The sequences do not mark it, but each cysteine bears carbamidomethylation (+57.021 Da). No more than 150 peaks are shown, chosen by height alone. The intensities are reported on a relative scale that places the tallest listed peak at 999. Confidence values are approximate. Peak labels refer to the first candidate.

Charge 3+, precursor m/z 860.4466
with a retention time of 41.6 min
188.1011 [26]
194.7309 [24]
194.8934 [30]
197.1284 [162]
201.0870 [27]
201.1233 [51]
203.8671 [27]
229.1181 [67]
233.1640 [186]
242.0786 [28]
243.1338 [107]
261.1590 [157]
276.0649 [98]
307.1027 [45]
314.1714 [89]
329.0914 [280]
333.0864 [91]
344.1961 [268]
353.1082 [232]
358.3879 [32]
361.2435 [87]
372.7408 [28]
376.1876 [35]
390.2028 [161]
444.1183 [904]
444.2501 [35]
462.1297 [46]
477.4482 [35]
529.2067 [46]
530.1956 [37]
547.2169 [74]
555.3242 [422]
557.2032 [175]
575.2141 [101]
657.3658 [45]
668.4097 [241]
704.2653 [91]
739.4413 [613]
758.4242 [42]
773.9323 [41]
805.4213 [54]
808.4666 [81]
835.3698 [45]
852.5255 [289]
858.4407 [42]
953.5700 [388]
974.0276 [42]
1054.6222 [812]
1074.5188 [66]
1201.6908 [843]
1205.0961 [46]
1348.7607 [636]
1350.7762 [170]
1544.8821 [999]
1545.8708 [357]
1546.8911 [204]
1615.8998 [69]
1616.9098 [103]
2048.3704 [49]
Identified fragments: y3 at 361.2435, y5 at 555.3242, y6 at 668.4097, y7 at 739.4413, y8 at 852.5255, y9 at 953.5700, y10 at 1054.6222, y11 at 1201.6908, y12 at 1348.7607, y14 at 1544.8821, y15 at 1615.8998, y15^2+ at 808.4666, b4 at 462.1297, b5 at 575.2141, b7 at 835.3698, b3-H2O at 329.0914, b4-H2O at 444.1183, b5-H2O at 557.2032, b6-H2O at 704.2653, a5 at 547.2169, int(PV) at 197.1284, int(EA) at 201.0870, int(DL-CO) at 201.1233, int(DL) at 229.1181, int(LF-CO) at 233.1640, int(IE) at 243.1338, int(LF) at 261.1590, int(CD) at 276.0649, int(IEA) at 314.1714, int(GCD) at 333.0864, int(PVF) at 344.1961, int(DLF) at 376.1876, int(FIE) at 390.2028, y14 isotope at 1545.8708, y14 2nd isotope at 1546.8911, y15 isotope at 1616.9098
Top candidate: EGCDLFIEAPVFFTTIALGHTIK, 0.99
Elemental formula: C120H183N27O34S
Calculated monoisotopic mass: 2578.3141 Da
Bond coverage: 14 of 22
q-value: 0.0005
Protein: Chaperone protein DnaJ (dnaJ, A0AB37V050)

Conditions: Proteins were subjected to digestion with trypsin.